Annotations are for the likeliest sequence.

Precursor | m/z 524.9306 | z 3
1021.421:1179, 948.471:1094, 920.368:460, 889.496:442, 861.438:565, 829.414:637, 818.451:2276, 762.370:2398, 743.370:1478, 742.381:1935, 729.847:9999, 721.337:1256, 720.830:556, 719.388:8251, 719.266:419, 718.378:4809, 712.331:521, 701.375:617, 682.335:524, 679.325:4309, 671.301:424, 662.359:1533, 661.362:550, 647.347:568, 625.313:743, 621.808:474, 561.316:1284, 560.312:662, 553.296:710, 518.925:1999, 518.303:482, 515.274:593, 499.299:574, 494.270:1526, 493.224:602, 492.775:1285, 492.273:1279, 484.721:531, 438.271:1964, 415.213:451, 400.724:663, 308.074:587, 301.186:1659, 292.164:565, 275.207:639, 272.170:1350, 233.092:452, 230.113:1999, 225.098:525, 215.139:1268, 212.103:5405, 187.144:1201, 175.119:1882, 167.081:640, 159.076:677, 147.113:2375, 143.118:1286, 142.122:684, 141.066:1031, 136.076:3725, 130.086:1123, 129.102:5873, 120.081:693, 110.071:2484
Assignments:
| m/z | ion |
|---|---|
| 175.119 | y(1) |
| 518.303 | y(4) |
| 647.347 | y(5) |
| 762.370 | y(6) |
| 861.438 | y(7) |
| 948.471 | y(8) |
| 225.098 | b(2) |
| 494.270 | b(5) |
| 625.313 | b(6) |
| 712.331 | b(7) |
| 518.925 | p-H2O^3+ |
| 110.071 | H immonium |
Likeliest peptide: HSVVAMSVDETNKR [0.99]
Modified residues: none
Theoretical neutral mass: 1571.7726 Da
Precursor error: -1.7 ppm
Intensity explained: 15%
Backbone bonds with an ion: 8 of 13
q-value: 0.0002
Taxon: Psylliodes chrysocephalus
Measured neutral mass: 1571.770 Da

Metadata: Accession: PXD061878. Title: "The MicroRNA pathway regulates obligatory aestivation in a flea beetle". Sample species: Psylliodes chrysocephalus. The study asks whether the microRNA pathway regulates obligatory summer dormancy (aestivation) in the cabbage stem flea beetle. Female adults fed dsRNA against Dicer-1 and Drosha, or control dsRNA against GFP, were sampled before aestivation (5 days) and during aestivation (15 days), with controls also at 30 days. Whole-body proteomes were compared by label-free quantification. The proteins underwent trypsin digestion. Acquisition: HCD on Q Exactive.